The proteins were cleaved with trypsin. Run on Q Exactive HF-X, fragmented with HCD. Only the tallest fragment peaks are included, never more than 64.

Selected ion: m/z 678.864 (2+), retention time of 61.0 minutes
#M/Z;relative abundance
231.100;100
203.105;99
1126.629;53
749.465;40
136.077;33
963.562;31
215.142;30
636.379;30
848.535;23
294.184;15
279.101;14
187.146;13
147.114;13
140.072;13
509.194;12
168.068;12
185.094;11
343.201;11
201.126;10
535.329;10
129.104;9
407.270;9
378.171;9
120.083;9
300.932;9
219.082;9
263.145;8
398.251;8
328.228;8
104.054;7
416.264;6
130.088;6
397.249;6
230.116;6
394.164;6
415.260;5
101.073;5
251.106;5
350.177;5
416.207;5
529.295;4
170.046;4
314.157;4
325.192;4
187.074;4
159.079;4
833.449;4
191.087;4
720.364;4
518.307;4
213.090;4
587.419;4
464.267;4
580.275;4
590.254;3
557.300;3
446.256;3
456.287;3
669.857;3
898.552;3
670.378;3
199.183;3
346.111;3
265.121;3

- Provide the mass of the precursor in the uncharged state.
  The calculation (m/z − 1.00728) × 2 returns 1355.713 Da.

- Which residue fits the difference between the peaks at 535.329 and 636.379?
  With a residue mass of 101.048, threonine (T) matches the gap of 101.050.

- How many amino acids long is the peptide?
  11 amino acid residues.

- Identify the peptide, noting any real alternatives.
  TEYDVLTQIFK
Reliability: 0.99
Could also be: -

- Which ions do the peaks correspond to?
  b2 at 231.100, a2 at 203.105, y9 at 1126.629, y6 at 749.465, imm(Y) at 136.077, y8 at 963.562, internal LT at 215.142, y5 at 636.379, y7 at 848.535, y2 at 294.184, internal YD at 279.101, internal LT-CO at 187.146, y1 at 147.114, b4 at 509.194, internal LTQ at 343.201, y4 at 535.329, y1-H2O at 129.104, y3 at 407.270, internal YDV at 378.171, imm(F) at 120.083, y1-NH3 at 130.088, internal TQ at 230.116, b3 at 394.164, imm(Q) at 101.073, internal YD-CO at 251.106, internal LTQ-H2O at 325.192, y4-NH3 at 518.307, b2-H2O at 213.090, b5-H2O at 590.254, internal LTQI at 456.287, p-H2O^2+ at 669.857

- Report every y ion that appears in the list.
  y1, y2, y3, y4, y5, y6, y7, y8 and y9.

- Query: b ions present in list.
  b2, b3 and b4.

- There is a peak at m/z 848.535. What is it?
  m/z 848.535 is due to y7, that is, the last 7 residues (VLTQIFK), charge 1+.

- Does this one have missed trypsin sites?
  Zero missed sites.